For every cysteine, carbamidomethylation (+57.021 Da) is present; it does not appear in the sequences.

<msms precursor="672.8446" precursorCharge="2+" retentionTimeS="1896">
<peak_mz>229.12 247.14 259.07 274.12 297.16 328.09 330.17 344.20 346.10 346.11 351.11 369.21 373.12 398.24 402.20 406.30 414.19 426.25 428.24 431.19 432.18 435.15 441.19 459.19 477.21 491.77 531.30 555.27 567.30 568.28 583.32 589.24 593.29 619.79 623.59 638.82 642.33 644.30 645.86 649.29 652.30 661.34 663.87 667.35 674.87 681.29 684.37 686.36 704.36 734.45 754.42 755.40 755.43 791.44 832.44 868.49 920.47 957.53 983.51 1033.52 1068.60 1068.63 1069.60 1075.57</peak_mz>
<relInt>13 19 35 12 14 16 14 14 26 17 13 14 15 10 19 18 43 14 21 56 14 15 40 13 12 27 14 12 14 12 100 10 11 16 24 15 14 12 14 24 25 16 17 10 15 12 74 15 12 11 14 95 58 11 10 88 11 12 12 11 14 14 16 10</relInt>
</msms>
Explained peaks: b(2)-H2O (259.07), b(3)-H2O (346.11), b(4)-H2O (459.19), b(4) (477.21), y(5) (583.32), b(6) (661.34), y(6)-NH3 (667.35), y(6) (684.37), y(7) (755.40), y(8) (868.49), y(10) (1068.60), y(10) M+1 (1069.60)
Sequence: EM(ox)SIIATPPVDR [90%]
Modifications: oxidation on M2
Elemental formula: C57H97N15O20S
Calculated mass: 1343.6755 Da
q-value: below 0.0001
Protein match: Transcription-repair-coupling factor (mfd, A0A0H3C9F5)
Position in protein: 778-789
Protein's organism: Caulobacter vibrioides
Measured neutral mass: 1343.675 Da
Order taken from the database: E1-M2, S3-I4, P8-R12

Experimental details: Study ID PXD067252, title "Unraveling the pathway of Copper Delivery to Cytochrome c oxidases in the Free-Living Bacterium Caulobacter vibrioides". Sample from Caulobacter vibrioides NA1000. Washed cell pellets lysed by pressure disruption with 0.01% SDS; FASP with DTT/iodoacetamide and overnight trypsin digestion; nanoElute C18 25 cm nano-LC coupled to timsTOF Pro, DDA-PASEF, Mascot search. Protease used: trypsin. Measurements were performed with timsTOF Pro as the instrument.